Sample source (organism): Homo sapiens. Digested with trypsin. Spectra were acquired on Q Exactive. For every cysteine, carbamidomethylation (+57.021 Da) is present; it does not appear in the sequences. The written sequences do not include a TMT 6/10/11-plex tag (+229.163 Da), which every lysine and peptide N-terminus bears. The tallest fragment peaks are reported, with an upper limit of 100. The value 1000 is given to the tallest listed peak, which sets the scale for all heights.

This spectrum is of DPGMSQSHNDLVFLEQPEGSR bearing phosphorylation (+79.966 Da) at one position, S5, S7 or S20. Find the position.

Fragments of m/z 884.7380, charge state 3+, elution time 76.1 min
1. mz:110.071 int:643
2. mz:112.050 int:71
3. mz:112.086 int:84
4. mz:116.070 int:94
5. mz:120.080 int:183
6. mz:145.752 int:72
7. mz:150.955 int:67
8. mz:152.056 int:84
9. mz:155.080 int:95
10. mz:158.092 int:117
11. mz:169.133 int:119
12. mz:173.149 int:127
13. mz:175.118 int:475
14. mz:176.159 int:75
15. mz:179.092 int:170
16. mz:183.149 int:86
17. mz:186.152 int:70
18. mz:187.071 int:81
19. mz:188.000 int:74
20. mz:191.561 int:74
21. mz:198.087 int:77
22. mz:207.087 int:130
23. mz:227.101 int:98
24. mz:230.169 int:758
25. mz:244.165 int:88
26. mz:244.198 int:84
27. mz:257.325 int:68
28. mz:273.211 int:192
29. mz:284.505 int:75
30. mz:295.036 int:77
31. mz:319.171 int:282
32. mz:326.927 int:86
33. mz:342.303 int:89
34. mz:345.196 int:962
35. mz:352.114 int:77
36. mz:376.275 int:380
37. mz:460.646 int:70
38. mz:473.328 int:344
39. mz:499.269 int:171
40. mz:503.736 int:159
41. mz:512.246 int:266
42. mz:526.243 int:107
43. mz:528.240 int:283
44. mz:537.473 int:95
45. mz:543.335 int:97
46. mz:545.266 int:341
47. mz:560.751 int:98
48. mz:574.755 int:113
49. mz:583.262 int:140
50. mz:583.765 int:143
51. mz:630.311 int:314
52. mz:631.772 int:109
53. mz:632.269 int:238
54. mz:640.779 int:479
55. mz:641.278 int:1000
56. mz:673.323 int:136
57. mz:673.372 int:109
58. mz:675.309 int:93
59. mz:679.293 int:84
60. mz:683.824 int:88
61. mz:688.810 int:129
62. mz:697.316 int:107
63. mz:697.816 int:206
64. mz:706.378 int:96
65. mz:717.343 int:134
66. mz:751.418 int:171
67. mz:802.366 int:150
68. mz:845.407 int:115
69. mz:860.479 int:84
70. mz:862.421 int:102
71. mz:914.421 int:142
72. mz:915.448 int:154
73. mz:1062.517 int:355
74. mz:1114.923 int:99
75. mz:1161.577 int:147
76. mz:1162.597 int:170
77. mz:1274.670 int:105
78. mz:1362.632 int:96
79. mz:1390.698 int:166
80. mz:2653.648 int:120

The signal assigned to b5 at 717.343 and b6 at 845.407 is compatible with S7 and not with S5. The observation of y3 at 319.171, y5 at 545.266 and y9 at 1062.517 is consistent with S7 and inconsistent with S20. It is on S7, making the peptide DPGMSQS[Phospho]HNDLVFLEQPEGSR.

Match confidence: very strong
Assigned peaks: {"b1": 345.196, "whole tag": 230.169, "imm H": 110.071, "b10-98^2+": 640.779, "y1": 175.118, "y9": 1062.517, "y5": 545.266, "b4": 630.311, "y5-17": 528.240, "y3": 319.171, "imm F": 120.080, "b3": 499.269, "y8": 915.448, "y7": 802.366, "y10": 1161.577, "b9-98^2+ M+1": 583.765, "b7-98": 914.421, "b9-98^2+": 583.262, "y6": 673.323, "b5": 717.343, "y1-17": 158.092, "b6": 845.407, "b8-98^2+": 526.243, "b11-98^2+": 697.316, "y11": 1274.670, "int(PE)": 227.101, "int(PG)": 155.080, "imm R-17": 112.086, "int(EG)": 187.071}